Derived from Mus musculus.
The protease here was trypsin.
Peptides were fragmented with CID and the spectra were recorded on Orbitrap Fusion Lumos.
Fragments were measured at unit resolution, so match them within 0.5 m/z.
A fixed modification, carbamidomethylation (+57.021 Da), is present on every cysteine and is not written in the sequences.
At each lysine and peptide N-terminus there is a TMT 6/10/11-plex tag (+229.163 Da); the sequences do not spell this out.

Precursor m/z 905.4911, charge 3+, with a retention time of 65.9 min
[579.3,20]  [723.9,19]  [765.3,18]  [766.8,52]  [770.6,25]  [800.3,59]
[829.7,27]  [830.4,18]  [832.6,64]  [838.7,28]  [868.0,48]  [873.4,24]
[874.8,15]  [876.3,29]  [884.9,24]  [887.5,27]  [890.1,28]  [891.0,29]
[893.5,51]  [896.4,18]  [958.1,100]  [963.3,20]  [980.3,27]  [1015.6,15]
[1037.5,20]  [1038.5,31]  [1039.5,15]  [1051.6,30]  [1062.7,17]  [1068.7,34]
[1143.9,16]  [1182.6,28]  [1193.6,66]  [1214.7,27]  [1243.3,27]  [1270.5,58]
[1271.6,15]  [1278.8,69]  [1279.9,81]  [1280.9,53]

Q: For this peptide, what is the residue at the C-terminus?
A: Arginine, written R.

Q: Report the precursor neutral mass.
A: 2713.451 Da, i.e. (m/z − 1.00728) × 3.

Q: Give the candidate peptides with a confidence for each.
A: VVQEDYVLKMASGQEYQIR - confident, 99%

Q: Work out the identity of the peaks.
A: {"579.3": "y4", "766.8": "b9 2+", "770.6": "y11 2+", "800.3": "b5", "832.6": "b10 2+", "868.0": "b11 2+", "893.5": "y7", "958.1": "y14 2+", "963.3": "b6 or y8-NH3", "980.3": "y8", "1015.6": "y15 2+", "1051.6": "y9", "1062.7": "b7", "1068.7": "b15 2+", "1182.6": "y10", "1193.6": "y18 2+", "1270.5": "b18 2+"}

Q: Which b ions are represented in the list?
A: b5, b7, b9, b10, b11, b15 and b18.

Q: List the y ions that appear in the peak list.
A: y4, y7, y8, y9, y10, y11, y14, y15 and y18.